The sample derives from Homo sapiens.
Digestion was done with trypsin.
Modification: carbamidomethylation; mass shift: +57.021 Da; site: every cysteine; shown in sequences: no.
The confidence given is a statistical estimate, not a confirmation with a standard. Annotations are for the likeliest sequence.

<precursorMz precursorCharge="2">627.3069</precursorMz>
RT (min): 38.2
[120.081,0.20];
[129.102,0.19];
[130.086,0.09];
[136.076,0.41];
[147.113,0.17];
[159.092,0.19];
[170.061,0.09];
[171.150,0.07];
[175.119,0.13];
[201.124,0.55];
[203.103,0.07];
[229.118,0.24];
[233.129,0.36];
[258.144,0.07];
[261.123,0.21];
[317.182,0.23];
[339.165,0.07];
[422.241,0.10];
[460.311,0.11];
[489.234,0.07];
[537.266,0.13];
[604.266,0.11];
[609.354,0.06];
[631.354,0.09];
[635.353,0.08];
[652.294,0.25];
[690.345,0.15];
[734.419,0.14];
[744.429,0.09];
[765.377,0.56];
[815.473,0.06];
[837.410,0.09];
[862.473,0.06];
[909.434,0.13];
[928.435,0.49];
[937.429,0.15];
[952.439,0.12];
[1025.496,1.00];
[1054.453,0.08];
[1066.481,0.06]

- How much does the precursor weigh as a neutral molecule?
  That works out to 1252.599 Da: (m/z − 1.00728) × 2.

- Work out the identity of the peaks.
  147.113 y1 +K, 422.241 y3 +FQ, 537.266 y4 +D, 652.294 y5 +D, 765.377 y6 +L, 928.435 y7 +Y, 1025.496 y8 +P, 229.118 b2 +VQ[Deamidated], 489.234 b4 +PY, 129.102 y1-H2O, 130.086 y1-NH3, 258.144 y2-NH3, 201.124 a2, 233.129 internal PY-CO, 261.123 internal PY, 604.266 internal PYLDD, 120.081 imm F, 136.076 imm Y

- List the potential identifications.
  VQ[Deamidated]PYLDDFQK
P(correct): 98%
Not ruled out: none found